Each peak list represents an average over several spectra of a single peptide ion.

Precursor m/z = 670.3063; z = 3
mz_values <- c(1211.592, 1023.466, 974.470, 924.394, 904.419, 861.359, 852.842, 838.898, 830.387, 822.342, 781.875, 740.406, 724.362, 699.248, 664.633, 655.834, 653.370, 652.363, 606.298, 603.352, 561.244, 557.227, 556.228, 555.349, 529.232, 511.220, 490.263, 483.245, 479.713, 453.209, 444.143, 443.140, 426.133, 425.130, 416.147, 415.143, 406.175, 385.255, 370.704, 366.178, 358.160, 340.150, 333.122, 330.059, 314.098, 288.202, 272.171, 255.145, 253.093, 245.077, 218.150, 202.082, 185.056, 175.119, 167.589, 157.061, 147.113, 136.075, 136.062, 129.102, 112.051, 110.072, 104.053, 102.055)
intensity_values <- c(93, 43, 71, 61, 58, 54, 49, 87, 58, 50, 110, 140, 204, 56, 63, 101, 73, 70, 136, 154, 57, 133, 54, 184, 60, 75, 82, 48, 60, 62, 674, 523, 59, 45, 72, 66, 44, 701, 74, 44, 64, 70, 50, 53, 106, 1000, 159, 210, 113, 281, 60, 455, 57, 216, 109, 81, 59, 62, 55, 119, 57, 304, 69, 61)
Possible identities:
1. SNMNN(deam)HVGYNHHLSDIR, probable
2. SNMN(deam)NHVGYNHHLSDIR, outside chance
Same sequence; the site is what is uncertain.
Formula: C83H125N29O28S
Calculated monoisotopic mass: 2007.8970 Da
Matched intensity: 45%
Protein's organism: Escherichia coli
Ion assignments (best match): 104.053 M immonium, 110.072 H immonium, 136.075 Y immonium, 175.119 y1, 185.056 b2-NH3, 202.082 b2, 253.093 int N(deam)H, 288.202 y2, 333.122 b3, 370.704 y6^2, 453.209 int HLSD, 490.263 y4, 603.352 y5, 606.298 y10^2, 655.834 y11^2, 664.633 precursor-NH3^3, 699.248 b6, 724.362 y12^2, 740.406 y6, 781.875 y13^2, 830.387 y14-NH3^2, 838.898 y14^2, 852.842 b15-NH3^2, 861.359 b15^2, 904.419 y15^2, 1211.592 y10

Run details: Organism(s): Escherichia coli. Fragmentation | HCD.